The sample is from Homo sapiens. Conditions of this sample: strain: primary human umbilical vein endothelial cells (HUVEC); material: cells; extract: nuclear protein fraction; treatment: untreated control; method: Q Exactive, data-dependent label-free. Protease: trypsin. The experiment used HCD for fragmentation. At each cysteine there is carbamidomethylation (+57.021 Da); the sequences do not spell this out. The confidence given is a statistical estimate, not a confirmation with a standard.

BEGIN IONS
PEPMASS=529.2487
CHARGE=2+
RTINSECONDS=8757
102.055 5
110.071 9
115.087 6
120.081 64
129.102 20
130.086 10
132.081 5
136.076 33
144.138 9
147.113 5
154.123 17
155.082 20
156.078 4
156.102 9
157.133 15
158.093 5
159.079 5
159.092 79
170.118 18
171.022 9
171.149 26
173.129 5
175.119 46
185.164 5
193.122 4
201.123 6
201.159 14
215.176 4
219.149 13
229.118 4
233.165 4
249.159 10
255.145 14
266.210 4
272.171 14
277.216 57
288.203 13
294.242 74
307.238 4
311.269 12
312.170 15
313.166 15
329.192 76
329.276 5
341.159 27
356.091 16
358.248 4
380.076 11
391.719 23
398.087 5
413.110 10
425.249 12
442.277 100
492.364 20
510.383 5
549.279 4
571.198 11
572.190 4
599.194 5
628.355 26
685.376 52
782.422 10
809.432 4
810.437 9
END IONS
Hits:
- CDPGWLGPR 0.99
Mods: only the fixed ones; Calculated mass: 1056.4811 Da; Precursor error: +1.7 ppm; Backbone bonds with an ion: 7 of 8; Protein's organism: Homo sapiens
Ion assignments:
- internal PG, 155.08
- y1-NH3, 158.09
- imm W, 159.09
- y1, 175.12
- y2-NH3, 255.15
- y2, 272.17
- y3-NH3, 312.17
- y3, 329.19
- internal PGW, 341.16
- y7^2+, 391.72
- y4-NH3, 425.25
- y4, 442.28
- y5, 628.36
- y6, 685.38
- y7, 782.42